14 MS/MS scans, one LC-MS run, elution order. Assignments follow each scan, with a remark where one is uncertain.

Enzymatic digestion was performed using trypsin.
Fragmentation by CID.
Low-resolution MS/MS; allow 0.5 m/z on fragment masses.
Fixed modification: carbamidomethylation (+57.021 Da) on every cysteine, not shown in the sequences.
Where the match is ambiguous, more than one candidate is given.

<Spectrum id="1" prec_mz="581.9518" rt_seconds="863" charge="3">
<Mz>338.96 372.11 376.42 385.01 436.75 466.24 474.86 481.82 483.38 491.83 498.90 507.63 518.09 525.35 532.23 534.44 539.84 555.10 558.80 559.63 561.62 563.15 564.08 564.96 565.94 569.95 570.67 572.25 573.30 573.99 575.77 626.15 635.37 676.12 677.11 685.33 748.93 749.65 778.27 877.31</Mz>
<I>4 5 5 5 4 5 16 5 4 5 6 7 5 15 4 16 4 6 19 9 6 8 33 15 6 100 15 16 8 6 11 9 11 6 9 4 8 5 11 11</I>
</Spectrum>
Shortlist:
* RDGSSSSSTTTTTVQTK (prob. 90%)
Intensity explained: 14%; Bonds covered: 3 of 16; Neutral mass: 1742.834 Da
Peak identities:
778.27 y7
635.37 b13 2+
748.93 b15 2+
626.15 b13-H2O 2+
534.44 y10 2+ or b11 2+
677.11 y6 or b7

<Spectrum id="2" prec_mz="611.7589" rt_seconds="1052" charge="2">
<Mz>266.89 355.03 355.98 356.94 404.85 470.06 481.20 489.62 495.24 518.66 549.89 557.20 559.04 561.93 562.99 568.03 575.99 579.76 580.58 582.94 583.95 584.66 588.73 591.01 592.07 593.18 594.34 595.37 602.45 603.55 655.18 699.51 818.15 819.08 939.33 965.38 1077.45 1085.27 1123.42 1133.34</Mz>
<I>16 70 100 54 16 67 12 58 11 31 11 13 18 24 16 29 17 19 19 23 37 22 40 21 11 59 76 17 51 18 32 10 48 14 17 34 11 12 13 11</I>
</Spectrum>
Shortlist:
* VSAM(ox)YSSSSCK (prob. 99%)
Intensity explained: 24%; Bonds covered: 6 of 10; Neutral mass: 1221.503 Da
Peak identities:
481.20 y4
655.18 y6
818.15 y7
965.38 y8
518.66 y9 2+
1123.42 y10
404.85 b4
568.03 y5 or b5
602.45 precursor-H2O 2+
819.08 y7 M+1

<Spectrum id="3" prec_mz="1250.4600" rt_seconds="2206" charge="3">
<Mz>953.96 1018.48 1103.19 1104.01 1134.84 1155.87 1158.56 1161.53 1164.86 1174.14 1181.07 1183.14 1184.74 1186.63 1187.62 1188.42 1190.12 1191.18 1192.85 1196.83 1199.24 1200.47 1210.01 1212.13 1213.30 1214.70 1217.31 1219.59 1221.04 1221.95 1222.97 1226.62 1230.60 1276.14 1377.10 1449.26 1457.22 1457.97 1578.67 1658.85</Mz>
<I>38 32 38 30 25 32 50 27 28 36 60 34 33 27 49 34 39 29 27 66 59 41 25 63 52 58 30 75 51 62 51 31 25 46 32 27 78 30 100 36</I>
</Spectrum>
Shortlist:
* VSSCCGSVCSDQGCGLETCCRPSCCQTTCCR (prob. 90%)
Intensity explained: 26%; Bonds covered: 7 of 30; Neutral mass: 3748.358 Da
Peak identities:
1018.48 y15 2+
1212.13 y19 2+
1276.14 y20 2+
1377.10 y22 2+
1457.22 y23 2+
1578.67 y26 2+
1658.85 y27 2+
1199.24 b11

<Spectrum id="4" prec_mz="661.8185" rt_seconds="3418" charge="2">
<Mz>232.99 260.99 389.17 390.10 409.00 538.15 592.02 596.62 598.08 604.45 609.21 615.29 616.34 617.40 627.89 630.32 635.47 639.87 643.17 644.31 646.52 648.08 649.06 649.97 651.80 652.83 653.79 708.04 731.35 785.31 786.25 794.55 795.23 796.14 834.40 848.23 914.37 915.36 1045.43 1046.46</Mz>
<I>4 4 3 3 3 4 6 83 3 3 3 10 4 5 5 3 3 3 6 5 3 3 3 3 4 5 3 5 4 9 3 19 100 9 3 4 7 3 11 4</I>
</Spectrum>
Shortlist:
* NYMEGLPELEK (prob. 99%)
Intensity explained: 20%; Bonds covered: 5 of 10; Neutral mass: 1321.622 Da
Peak identities:
389.17 y3
615.29 y5
785.31 y7
914.37 y8
1045.43 y9
409.00 b3
538.15 b4
708.04 b6
260.99 b2-NH3
652.83 precursor-H2O 2+
616.34 y5 M+1
786.25 y7 M+1
915.36 y8 M+1
1046.46 y9 M+1

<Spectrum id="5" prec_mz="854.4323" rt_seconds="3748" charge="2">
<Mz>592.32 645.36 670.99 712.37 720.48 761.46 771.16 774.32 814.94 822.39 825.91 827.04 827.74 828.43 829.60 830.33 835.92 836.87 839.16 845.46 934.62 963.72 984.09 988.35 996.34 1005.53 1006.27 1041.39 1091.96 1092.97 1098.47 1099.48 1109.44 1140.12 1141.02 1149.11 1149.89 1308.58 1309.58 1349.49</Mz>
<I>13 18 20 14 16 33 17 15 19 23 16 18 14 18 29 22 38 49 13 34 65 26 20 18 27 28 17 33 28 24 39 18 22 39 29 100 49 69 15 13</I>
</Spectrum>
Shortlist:
* QLEDIISTYGSAASPR (prob. 90%)
Intensity explained: 11%; Bonds covered: 4 of 15; Neutral mass: 1706.850 Da
Peak identities:
645.36 y7
996.34 y10
1109.44 y11
712.37 b6
1349.49 b13
845.46 precursor-H2O 2+

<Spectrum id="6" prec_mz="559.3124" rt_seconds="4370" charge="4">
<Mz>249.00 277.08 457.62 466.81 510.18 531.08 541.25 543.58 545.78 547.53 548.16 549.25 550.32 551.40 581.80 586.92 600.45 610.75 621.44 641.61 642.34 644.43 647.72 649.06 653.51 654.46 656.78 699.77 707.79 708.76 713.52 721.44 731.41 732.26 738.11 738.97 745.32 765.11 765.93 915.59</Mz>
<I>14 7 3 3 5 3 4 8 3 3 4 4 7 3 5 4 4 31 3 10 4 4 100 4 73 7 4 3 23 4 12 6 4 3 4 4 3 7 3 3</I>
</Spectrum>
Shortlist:
* LYQSTLLQDGLKDLLEEKK (prob. 99%)
Intensity explained: 67%; Bonds covered: 6 of 18; Neutral mass: 2233.220 Da
Peak identities:
586.92 y10 2+
644.43 y11 2+
765.11 y13 2+
915.59 y16 2+
610.75 y16 3+
653.51 y17 3+
707.79 y18 3+
277.08 b2
249.00 a2
647.72 y17-H2O 3+ or y17-NH3 3+

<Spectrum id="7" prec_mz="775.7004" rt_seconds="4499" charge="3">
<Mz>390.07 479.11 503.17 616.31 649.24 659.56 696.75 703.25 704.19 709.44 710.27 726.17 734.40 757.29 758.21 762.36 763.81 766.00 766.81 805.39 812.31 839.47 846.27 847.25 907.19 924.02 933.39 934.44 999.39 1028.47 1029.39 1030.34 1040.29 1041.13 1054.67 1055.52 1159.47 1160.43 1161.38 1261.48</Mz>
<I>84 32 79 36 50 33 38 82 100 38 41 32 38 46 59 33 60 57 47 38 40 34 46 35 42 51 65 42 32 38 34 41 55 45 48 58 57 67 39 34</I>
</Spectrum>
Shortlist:
* CDACPVGFTGPMVQGVGINFAK (prob. 90%)
Intensity explained: 31%; Bonds covered: 8 of 21; Neutral mass: 2324.079 Da
Peak identities:
479.11 y4
649.24 y6
805.39 y8
933.39 y9
659.56 y13 2+
710.27 y14 2+
812.31 y16 2+
703.25 b6
907.19 b8
696.75 b13 2+
924.02 b18 2+
1054.67 b20 2+
934.44 y9 M+1

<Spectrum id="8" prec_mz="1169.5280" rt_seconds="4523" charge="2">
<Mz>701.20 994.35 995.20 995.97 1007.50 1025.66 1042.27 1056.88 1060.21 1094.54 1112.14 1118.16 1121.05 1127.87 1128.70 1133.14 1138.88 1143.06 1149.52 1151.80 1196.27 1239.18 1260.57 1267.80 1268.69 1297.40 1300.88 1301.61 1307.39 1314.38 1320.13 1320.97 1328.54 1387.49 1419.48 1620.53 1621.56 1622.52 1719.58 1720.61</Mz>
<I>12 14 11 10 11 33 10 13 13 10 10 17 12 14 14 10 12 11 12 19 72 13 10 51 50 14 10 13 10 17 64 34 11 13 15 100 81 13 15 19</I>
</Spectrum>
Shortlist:
* DNFLEVPNLSDSVCEDEEVK (prob. 90%)
Intensity explained: 30%; Bonds covered: 5 of 19; Neutral mass: 2337.041 Da
Peak identities:
1007.50 y8
1094.54 y9
1620.53 y14
1112.14 y19 2+
1042.27 b9
701.20 b6-NH3
1314.38 b12-NH3
1719.58 y15 or b15
1621.56 y14 M+1

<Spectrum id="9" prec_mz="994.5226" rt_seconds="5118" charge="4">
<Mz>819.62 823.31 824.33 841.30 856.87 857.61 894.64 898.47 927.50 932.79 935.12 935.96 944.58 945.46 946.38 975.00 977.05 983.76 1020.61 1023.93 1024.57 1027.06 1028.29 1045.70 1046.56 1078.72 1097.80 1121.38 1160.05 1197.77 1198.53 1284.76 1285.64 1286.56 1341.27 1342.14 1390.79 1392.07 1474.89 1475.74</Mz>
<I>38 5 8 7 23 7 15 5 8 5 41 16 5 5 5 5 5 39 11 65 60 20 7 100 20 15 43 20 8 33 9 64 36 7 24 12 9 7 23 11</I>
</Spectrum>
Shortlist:
* ISAINDAGVGEPAVIPNVEIVEKEVAPDFELDAELRR (prob. 90%)
Intensity explained: 53%; Bonds covered: 10 of 36; Neutral mass: 3974.061 Da
Peak identities:
1284.76 y22 2+
856.87 y22 3+
1341.27 y23 2+
927.50 y24 3+
1474.89 y26 2+
983.76 y26 3+
1045.70 y28 3+
1078.72 y29 3+
1097.80 y30 3+
1160.05 y32 3+
1197.77 y33 3+
841.30 b9
898.47 b10
823.31 b9-H2O
824.33 b9-NH3
894.64 y15 2+ or y23 3+
1121.38 y31 3+ or y19-NH3 2+
1390.79 y24 2+ or b15-NH3

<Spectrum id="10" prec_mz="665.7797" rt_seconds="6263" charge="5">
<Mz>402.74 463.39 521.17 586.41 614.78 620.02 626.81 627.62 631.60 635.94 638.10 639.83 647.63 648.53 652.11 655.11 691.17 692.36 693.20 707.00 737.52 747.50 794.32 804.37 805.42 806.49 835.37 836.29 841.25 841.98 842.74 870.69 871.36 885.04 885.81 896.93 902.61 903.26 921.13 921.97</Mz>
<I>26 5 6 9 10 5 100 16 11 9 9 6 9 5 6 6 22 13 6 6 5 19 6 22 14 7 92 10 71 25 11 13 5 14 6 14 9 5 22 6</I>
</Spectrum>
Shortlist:
* LPPNVVAIPDVVQAATGADILVFVVPHQFIGK (prob. 90%)
Intensity explained: 46%; Bonds covered: 10 of 31; Neutral mass: 3323.862 Da
Peak identities:
463.39 y8 2+
586.41 y10 2+
635.94 y11 2+
841.98 y15 2+
870.69 y16 2+
921.13 y17 2+
737.52 y21 3+
841.25 y24 3+
902.61 y26 3+
521.17 b5
804.37 b8
835.37 y24-H2O 3+
805.42 b8 M+1

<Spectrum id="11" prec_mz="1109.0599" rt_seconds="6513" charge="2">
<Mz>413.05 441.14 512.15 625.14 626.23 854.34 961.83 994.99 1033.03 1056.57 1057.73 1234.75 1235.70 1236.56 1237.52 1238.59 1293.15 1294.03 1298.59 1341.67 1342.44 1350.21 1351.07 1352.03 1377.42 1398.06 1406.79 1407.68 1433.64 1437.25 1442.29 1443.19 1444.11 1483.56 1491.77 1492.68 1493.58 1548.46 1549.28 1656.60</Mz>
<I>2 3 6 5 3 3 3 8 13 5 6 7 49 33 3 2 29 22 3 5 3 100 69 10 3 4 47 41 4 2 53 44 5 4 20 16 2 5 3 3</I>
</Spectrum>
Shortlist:
* NVFLSPMSISSALAM(ox)VFMGAK (prob. 45%)
* NVFLSPMSISSALAMVFM(ox)GAK (prob. 10%)
These differ only in where the modification sits.
Neutral mass: 2216.105 Da
Peak identities for the leading candidate:
1341.67 y13
1234.75 b12

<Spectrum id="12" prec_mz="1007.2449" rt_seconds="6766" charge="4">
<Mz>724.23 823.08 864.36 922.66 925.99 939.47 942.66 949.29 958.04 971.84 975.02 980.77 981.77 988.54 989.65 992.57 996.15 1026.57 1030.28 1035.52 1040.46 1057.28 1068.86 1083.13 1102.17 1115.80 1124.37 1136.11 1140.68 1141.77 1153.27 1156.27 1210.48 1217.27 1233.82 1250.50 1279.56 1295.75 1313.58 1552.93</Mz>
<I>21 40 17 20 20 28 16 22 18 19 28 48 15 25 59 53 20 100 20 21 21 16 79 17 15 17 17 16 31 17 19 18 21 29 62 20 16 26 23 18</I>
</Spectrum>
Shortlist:
* EEDFMQLSPQELISVISNDSLNVEKEEVVFEAVMK (prob. 90%)
Intensity explained: 22%; Bonds covered: 7 of 34; Neutral mass: 4024.950 Da
Peak identities:
724.23 y6
922.66 y8
925.99 y16 2+
1040.46 y18 2+
1140.68 y20 2+
1233.82 y22 2+
823.08 y22 3+
1083.13 y29 3+
1552.93 b27 2+

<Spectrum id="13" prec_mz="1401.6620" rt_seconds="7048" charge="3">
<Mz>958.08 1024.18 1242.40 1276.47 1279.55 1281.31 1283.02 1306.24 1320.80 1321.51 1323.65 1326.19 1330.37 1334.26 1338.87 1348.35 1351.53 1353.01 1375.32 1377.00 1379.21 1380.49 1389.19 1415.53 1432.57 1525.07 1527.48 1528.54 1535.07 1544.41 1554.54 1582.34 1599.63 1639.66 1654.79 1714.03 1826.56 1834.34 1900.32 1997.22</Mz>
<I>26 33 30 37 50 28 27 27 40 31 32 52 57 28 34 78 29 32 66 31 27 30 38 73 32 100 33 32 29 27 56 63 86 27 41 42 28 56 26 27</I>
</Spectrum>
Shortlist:
* M(ox)LGQTPTKEELDAIIEEVDEDGSGTIDFEEFLVMMVR (prob. 60%)
Neutral mass: 4201.964 Da
Peak identities:
1024.18 y8
1415.53 y11
1330.37 y23 2+
958.08 b17 2+
1654.79 b30 2+
1834.34 b33 2+
1900.32 b34 2+
1639.66 b15-NH3

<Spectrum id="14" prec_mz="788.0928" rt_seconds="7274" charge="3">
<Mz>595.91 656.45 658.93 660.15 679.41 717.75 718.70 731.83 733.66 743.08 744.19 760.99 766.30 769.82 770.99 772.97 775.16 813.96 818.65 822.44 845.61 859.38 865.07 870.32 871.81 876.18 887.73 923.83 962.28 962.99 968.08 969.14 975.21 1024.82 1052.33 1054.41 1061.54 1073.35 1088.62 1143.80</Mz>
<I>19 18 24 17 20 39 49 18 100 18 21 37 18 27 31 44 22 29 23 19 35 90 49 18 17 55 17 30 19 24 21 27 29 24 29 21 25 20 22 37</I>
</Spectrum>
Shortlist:
* NSLLGAVAGFGPLIFWYYVFK (prob. 60%)
Neutral mass: 2361.257 Da
Peak identities:
1052.33 y7
968.08 y17 2+
1024.82 y18 2+
822.44 b16 2+